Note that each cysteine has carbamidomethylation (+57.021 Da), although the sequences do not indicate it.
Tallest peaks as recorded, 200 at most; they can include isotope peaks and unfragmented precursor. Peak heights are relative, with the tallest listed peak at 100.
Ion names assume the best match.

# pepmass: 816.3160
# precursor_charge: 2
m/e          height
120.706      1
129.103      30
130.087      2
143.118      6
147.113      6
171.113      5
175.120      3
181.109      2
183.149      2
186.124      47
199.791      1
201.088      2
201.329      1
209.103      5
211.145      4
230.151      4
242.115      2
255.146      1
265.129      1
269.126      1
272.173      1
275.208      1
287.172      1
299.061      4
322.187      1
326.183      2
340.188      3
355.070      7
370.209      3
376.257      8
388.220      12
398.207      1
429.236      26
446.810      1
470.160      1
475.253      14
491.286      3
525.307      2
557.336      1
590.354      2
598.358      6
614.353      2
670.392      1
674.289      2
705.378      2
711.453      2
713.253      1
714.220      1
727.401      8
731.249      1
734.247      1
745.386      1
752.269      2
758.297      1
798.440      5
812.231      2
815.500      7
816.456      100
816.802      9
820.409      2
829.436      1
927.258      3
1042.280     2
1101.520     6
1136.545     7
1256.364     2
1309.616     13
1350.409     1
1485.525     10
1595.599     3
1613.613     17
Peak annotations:
| m/z | ion |
|---|---|
| 129.103 | y1-H2O |
| 1485.525 | b13 |
| 376.257 | y3 |
| 143.118 | a2 |
| 147.113 | y1 |
| 171.113 | b2 |
| 491.286 | y4 |
| 927.258 | b8 |
| 130.087 | y1-NH3 |
| 1042.280 | b9 |
| 1256.364 | b11 |
| 590.354 | y5 |
| 820.409 | y7 |
| 812.231 | b7 |
| 705.378 | y6 |
| 734.247 | b13-H2O^2 |
| 275.208 | y2 |
ID: VAEDDEDDDVDTKK + a calcium ion in place of two protons (+37.947 Da) (site open)
Estimated confidence: 0.90
Precursor neutral mass: 1630.617 Da

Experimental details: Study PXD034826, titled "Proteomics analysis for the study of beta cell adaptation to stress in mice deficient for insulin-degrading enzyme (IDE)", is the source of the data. Material from Mus musculus was analysed. Conditions of this sample: strain: NOD; material: pancreatic islets. The digest was prepared with trypsin. Spectrometer: timsTOF. Peaks come from MaxQuant's processed lists, in which most multiply charged fragments are given as 1+.